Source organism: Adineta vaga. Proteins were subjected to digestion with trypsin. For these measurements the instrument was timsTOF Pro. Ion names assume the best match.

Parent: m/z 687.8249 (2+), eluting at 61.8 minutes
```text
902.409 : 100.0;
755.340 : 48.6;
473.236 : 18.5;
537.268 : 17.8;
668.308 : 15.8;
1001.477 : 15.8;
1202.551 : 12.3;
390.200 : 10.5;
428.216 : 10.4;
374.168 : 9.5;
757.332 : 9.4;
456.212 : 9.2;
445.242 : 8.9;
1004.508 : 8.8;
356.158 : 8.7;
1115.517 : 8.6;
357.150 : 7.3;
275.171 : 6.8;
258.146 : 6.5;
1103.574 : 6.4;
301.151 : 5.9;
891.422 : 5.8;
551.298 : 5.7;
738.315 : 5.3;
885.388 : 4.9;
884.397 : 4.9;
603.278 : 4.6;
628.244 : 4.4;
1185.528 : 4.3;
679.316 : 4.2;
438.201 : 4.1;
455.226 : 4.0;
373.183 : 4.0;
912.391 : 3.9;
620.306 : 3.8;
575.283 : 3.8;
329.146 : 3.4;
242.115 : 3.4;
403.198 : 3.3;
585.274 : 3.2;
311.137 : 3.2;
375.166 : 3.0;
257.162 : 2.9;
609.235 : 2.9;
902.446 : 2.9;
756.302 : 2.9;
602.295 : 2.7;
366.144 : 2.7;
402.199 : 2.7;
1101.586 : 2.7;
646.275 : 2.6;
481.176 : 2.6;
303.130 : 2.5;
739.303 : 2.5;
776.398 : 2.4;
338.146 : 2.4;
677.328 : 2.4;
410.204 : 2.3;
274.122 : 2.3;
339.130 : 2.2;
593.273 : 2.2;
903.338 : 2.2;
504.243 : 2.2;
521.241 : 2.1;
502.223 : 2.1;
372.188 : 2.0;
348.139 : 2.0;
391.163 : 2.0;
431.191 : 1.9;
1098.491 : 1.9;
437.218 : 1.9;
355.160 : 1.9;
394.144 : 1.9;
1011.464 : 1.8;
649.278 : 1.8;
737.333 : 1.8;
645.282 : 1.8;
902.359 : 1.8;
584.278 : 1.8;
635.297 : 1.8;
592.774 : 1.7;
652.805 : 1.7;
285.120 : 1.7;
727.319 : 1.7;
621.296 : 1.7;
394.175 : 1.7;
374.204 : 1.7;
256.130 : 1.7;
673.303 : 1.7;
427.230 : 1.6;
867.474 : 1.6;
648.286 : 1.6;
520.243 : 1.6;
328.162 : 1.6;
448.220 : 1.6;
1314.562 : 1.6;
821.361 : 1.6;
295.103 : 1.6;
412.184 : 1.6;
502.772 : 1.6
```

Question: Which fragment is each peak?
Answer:
m/z 902.41: y7
m/z 755.34: y6
m/z 473.24: b5
m/z 537.27: y4
m/z 668.31: y5
m/z 1001.48: y8
m/z 1202.55: y10
m/z 390.20: y3
m/z 374.17: b4
m/z 456.21: b5-17
m/z 445.24: a5
m/z 356.16: b4-18
m/z 1115.52: y9
m/z 275.17: y2
m/z 258.15: y2-17
m/z 301.15: internal SNV
m/z 738.32: y6-17
m/z 885.39: y7-17
m/z 884.40: y7-18
m/z 603.28: b6-17
m/z 1185.53: y10-17
m/z 679.32: parent-17^2+
m/z 455.23: b5-18
m/z 620.31: b6
m/z 242.12: b3-18
m/z 257.16: y2-18
m/z 602.30: b6-18
m/z 402.20: internal TSNV
m/z 481.18: internal SMFD
m/z 303.13: internal TSN
m/z 593.27: y10-18^2+ isotope
m/z 372.19: y3-18
m/z 391.16: internal FDQ
m/z 1098.49: y9-17
m/z 394.14: internal MFD
m/z 737.33: y6-18
m/z 592.77: y10-18^2+
m/z 285.12: internal TSN-18
m/z 520.24: y4-17
m/z 448.22: internal SNVF

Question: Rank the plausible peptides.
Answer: ATSNVFSMFDQK
Conf.: near certain, 99%

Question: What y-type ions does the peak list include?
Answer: y2, y3, y4, y5, y6, y7, y8, y9 and y10.

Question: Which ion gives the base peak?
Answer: m/z: 902.409 | Ion: y7 | Description: the last 7 residues (FSMFDQK), charge 1+